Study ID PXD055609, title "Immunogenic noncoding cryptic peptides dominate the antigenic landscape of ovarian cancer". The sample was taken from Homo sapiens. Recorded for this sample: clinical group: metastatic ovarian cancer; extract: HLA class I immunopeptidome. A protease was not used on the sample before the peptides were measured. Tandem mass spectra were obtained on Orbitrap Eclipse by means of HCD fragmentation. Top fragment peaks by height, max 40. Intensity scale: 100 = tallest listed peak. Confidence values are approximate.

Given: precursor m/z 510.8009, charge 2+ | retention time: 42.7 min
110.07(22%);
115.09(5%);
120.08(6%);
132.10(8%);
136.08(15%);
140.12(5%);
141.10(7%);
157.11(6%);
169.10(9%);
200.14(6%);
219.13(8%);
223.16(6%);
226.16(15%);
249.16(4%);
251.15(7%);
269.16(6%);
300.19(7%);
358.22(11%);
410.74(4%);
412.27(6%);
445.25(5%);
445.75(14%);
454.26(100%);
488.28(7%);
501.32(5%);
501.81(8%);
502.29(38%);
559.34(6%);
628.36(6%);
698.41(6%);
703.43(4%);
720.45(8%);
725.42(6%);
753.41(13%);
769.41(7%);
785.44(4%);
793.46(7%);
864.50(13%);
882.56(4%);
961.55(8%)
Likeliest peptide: RAALFRSSL
Match probability: 0.98
Alternatives: nothing close
PTMs: none
Precursor mass error: -0.4 ppm
Backbone bonds with an ion: 7 of 8
Organism: Homo sapiens
Measured neutral mass: 1019.587 Da
Residues the ladder does not order: A3-L4
Labelled peaks: 132.10 -> y1, 219.13 -> y2, 793.46 -> y7, 864.50 -> y8, 412.27 -> b4, 559.34 -> b5, 358.22 -> b6^2, 445.25 -> b8^2, 698.41 -> b6-NH3, 785.44 -> b7-NH3, 502.29 -> precursor-NH3^2, 120.08 -> F immonium